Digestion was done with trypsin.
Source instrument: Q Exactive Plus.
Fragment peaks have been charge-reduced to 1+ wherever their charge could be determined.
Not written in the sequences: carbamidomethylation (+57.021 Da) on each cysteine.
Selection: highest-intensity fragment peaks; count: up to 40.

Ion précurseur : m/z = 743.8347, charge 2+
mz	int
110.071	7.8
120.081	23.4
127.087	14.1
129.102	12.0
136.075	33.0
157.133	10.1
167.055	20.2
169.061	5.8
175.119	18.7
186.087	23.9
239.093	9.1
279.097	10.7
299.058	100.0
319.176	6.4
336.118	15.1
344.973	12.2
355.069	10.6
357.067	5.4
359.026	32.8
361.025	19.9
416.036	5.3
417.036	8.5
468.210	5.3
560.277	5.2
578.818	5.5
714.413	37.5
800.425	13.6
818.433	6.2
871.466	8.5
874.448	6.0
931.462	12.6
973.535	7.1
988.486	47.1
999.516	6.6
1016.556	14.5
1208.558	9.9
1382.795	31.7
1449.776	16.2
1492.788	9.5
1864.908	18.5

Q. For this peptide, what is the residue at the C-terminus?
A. Arginine [R].

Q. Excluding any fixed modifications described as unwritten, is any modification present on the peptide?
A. Negative.

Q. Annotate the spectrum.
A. 988.486 (y(9)); 714.413 (y(6)); 136.075 (immonium Y); 175.119 (y(1)); 336.118 (b(3)); 931.462 (y(8)); 279.097 (b(2)); 874.448 (y(7))

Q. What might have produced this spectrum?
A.
1. YDGYGGCPLTVER (99%)

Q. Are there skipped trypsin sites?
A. None.

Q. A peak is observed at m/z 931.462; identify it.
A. The signal at m/z 931.462 is annotated y(8): the last 8 residues (GCPLTVER), charge 1+.

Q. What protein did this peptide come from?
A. FAD-dependent oxidoreductase (CAZ10_33615, A0A241XGE1), residues 342 to 354 (other genes whose proteins hold it: 5).